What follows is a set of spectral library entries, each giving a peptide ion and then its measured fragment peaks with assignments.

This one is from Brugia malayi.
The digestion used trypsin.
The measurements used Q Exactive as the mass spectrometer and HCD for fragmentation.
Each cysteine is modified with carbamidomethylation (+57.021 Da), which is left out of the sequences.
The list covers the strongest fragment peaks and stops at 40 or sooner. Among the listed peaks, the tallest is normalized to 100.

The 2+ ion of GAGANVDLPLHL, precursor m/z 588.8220
<pre>
Masse 101.071, Int. 45 [a2]
Masse 110.071, Int. 100 [Imm-H]
Masse 127.086, Int. 7
Masse 129.065, Int. 41 [b2]
Masse 136.075, Int. 8
Masse 141.065, Int. 8
Masse 155.081, Int. 16
Masse 169.096, Int. 5
Masse 181.060, Int. 8
Masse 183.149, Int. 6
Masse 186.086, Int. 57 [b3]
Masse 186.123, Int. 18 [internal NV-CO]
Masse 187.143, Int. 22
Masse 197.128, Int. 5
Masse 212.102, Int. 6
Masse 214.117, Int. 7 [internal NV]
Masse 223.154, Int. 21
Masse 229.128, Int. 24 [a4]
Masse 243.107, Int. 20 [internal GAN]
Masse 251.149, Int. 22 [y2-H2O]
Masse 257.123, Int. 9 [b4]
Masse 269.159, Int. 82 [y2]
Masse 283.102, Int. 6
Masse 311.169, Int. 6
Masse 326.144, Int. 24
Masse 326.169, Int. 7 [internal DLP]
Masse 329.144, Int. 5 [internal NVD]
Masse 348.201, Int. 14 [internal PLH]
Masse 354.139, Int. 29 [b5-NH3]
Masse 408.187, Int. 6
Masse 453.206, Int. 18 [b6-NH3]
Masse 461.285, Int. 7 [y4-H2O]
Masse 470.234, Int. 7 [b6]
Masse 479.295, Int. 62 [y4]
Masse 548.314, Int. 6
Masse 579.813, Int. 9 [prec-H2O^2+]
Masse 592.379, Int. 38 [y5]
Masse 707.405, Int. 66 [y6]
Masse 806.471, Int. 25 [y7]
Masse 920.512, Int. 24 [y8]
</pre>
How sure: 0.99

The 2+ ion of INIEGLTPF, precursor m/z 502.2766
<pre>
Masse 108.077, Int. 3
Masse 120.080, Int. 12 [Imm-F]
Masse 123.631, Int. 2
Masse 127.400, Int. 2
Masse 133.007, Int. 3
Masse 166.085, Int. 4 [y1]
Masse 171.112, Int. 4 [internal GL]
Masse 183.112, Int. 5
Masse 187.070, Int. 3 [internal EG]
Masse 187.143, Int. 4
Masse 199.106, Int. 4 [internal TP]
Masse 200.138, Int. 17 [a2]
Masse 211.106, Int. 4 [b2-NH3]
Masse 228.133, Int. 37 [b2]
Masse 254.149, Int. 4
Masse 263.137, Int. 100 [y2]
Masse 296.195, Int. 5
Masse 300.153, Int. 4 [internal IEG]
Masse 316.446, Int. 2
Masse 341.217, Int. 3 [b3]
Masse 364.184, Int. 18 [y3]
Masse 365.183, Int. 3
Masse 385.242, Int. 3
Masse 414.196, Int. 4 [internal NIEG]
Masse 426.746, Int. 3
Masse 482.257, Int. 4
Masse 506.254, Int. 3
Masse 510.252, Int. 3 [b5-NH3]
Masse 527.277, Int. 5 [b5]
Masse 619.831, Int. 3
Masse 640.358, Int. 3 [b6]
Masse 713.409, Int. 3
Masse 741.407, Int. 4 [b7]
</pre>
How sure: 0.99

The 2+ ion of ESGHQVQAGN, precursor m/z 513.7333
<pre>
Masse 101.071, Int. 17 [Imm-Q]
Masse 110.071, Int. 57 [Imm-H]
Masse 127.039, Int. 7
Masse 127.050, Int. 11
Masse 129.065, Int. 12 [internal AG]
Masse 129.102, Int. 7
Masse 133.060, Int. 100 [y1]
Masse 155.081, Int. 8
Masse 167.092, Int. 15 [internal GH-CO]
Masse 171.076, Int. 9
Masse 173.055, Int. 52 [y2-NH3]
Masse 186.123, Int. 14
Masse 190.081, Int. 39 [y2]
Masse 195.087, Int. 11 [internal GH]
Masse 214.118, Int. 11
Masse 230.113, Int. 48
Masse 261.118, Int. 12 [y3]
Masse 266.124, Int. 9 [internal HQ]
Masse 276.999, Int. 16
Masse 282.119, Int. 7 [internal SGH]
Masse 285.155, Int. 7
Masse 296.644, Int. 11
Masse 323.145, Int. 10 [internal GHQ]
Masse 365.155, Int. 39
Masse 379.031, Int. 9
Masse 383.165, Int. 9 [a4]
Masse 393.150, Int. 28 [b4-H2O]
Masse 410.176, Int. 22 [internal SGHQ]
Masse 411.158, Int. 11 [b4]
Masse 428.187, Int. 13
Masse 521.208, Int. 41 [b5-H2O]
Masse 539.219, Int. 17 [b5]
Masse 541.084, Int. 8
Masse 620.276, Int. 21 [b6-H2O]
Masse 637.303, Int. 7
Masse 638.285, Int. 16 [b6]
Masse 748.334, Int. 14 [b7-H2O]
Masse 766.345, Int. 17 [b7]
Masse 837.383, Int. 10 [b8]
Masse 894.403, Int. 14 [b9]
</pre>
How sure: 0.99

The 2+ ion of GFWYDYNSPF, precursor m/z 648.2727
<pre>
Masse 115.820, Int. 4
Masse 117.571, Int. 4
Masse 120.080, Int. 46 [Imm-F]
Masse 130.065, Int. 4
Masse 136.075, Int. 38 [Imm-Y]
Masse 159.091, Int. 100 [Imm-W]
Masse 166.086, Int. 6 [y1]
Masse 177.102, Int. 19 [a2]
Masse 178.012, Int. 4
Masse 182.080, Int. 5
Masse 187.086, Int. 5 [b2-H2O]
Masse 192.242, Int. 4
Masse 205.096, Int. 5 [b2]
Masse 218.973, Int. 4
Masse 251.102, Int. 7 [internal YD-CO]
Masse 258.548, Int. 4
Masse 263.138, Int. 98 [y2]
Masse 279.097, Int. 4 [internal YD]
Masse 309.353, Int. 5
Masse 350.171, Int. 6 [y3]
Masse 350.874, Int. 4
Masse 384.206, Int. 5
Masse 391.176, Int. 14 [b3]
Masse 437.677, Int. 5
Masse 448.151, Int. 5
Masse 452.657, Int. 4
Masse 465.176, Int. 7 [internal WYD]
Masse 496.170, Int. 4
Masse 513.176, Int. 5
Masse 546.978, Int. 5
Masse 555.244, Int. 5
Masse 577.367, Int. 4
Masse 677.778, Int. 5
Masse 1204.689, Int. 5
</pre>
How sure: 0.98